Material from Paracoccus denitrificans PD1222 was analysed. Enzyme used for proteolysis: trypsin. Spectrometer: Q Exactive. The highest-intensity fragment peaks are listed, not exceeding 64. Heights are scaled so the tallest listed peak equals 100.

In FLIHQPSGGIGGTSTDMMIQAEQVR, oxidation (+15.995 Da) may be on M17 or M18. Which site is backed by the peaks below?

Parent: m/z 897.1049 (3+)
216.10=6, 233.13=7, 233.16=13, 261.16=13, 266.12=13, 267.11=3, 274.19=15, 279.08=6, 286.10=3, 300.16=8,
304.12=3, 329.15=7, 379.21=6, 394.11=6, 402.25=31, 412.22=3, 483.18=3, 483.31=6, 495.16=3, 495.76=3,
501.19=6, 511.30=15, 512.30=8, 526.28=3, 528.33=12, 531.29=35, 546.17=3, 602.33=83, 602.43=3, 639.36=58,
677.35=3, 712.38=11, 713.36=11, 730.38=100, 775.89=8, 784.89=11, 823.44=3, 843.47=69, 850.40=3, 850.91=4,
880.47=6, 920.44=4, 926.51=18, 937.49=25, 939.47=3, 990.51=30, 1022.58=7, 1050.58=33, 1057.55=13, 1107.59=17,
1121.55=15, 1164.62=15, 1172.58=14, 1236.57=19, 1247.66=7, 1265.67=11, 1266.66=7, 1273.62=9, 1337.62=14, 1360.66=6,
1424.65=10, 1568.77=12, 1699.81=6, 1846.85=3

The signal assigned to y8 2+ at 495.76, y8 at 990.51 and b17 at 1699.81 is compatible with M18 and not with M17. The peptide is FLIHQPSGGIGGTSTDMM(+15.99)IQAEQVR; the site is M18.

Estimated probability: 99%
What each peak is:
216.10 int(GGT)
233.16 a2
261.16 b2
266.12 int(HQ)
274.19 y2
279.08 int(MM(+15.99))
286.10 int(STD-H2O)
304.12 int(STD)
329.15 int(QAE)
379.21 int(IHQ)
394.11 int(DMM(+15.99))
402.25 y3
412.22 int(PSGGI)
483.31 a4
495.16 int(TDMM(+15.99))
495.76 y8 2+
511.30 b4
531.29 y4
602.33 y5
639.36 b5
712.38 y6-H2O
713.36 y6-NH3
730.38 y6
775.89 b16-H2O 2+
784.89 b16 2+
823.44 b7
843.47 y7
880.47 b8
926.51 y8-CH4SO
937.49 b9
990.51 y8
1022.58 a10
1050.58 b10
1057.55 y9-CH4SO
1107.59 b11
1121.55 y9
1164.62 b12
1172.58 y10-CH4SO
1236.57 y10
1247.66 b13-H2O
1265.67 b13
1273.62 y11-CH4SO
1337.62 y11
1360.66 y12-CH4SO
1424.65 y12
1568.77 b16
1699.81 b17
1846.85 b18